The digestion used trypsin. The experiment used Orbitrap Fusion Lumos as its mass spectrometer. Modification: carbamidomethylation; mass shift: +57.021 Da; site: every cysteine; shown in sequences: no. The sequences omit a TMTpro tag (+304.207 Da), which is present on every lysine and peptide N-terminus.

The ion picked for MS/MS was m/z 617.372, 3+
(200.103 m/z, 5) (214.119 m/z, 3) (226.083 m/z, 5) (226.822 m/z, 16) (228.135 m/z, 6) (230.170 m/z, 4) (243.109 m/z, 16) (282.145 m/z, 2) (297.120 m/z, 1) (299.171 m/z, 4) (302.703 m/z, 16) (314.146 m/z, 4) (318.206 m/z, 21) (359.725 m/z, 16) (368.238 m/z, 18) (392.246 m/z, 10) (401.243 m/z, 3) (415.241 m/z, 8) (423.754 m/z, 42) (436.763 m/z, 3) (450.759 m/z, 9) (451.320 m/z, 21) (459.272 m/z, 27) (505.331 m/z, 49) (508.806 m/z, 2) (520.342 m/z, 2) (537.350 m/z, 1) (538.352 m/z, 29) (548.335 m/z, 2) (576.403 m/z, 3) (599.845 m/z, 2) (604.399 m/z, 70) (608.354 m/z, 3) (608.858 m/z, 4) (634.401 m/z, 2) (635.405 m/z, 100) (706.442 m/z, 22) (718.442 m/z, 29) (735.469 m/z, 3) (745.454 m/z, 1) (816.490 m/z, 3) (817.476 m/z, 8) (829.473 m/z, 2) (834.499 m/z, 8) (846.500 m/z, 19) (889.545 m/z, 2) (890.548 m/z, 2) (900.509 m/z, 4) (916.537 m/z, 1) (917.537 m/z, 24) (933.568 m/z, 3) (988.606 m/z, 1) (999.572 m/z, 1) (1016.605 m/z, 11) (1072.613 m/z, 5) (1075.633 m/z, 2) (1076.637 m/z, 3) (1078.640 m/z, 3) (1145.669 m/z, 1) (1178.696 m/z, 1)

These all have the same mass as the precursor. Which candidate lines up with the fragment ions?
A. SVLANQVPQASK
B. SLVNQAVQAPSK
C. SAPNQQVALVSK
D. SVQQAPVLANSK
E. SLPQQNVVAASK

Option B: SLVNQAVQAPSK.

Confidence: 0.99
Peaks accounted for: int QA (200.103) | int VN (214.119) | int VQ (228.135) | int NQ (243.109) | int QAV (299.171) | int NQA (314.146) | y3(2+) (318.206) | b1 (392.246) | y1 (451.320) | b2 (505.331) | y2-H2O (520.342) | y2 (538.352) | a3 (576.403) | b3 (604.399) | y3 (635.405) | y4 (706.442) | b4 (718.442) | y5-H2O (816.490) | y5-NH3 (817.476) | b5-NH3 (829.473) | y5 (834.499) | b5 (846.500) | a6 (889.545) | a6 isotope (890.548) | b6-NH3 (900.509) | y6-NH3 (916.537) | b6 (917.537) | y6 (933.568) | a7 (988.606) | b7-NH3 (999.572) | b7 (1016.605)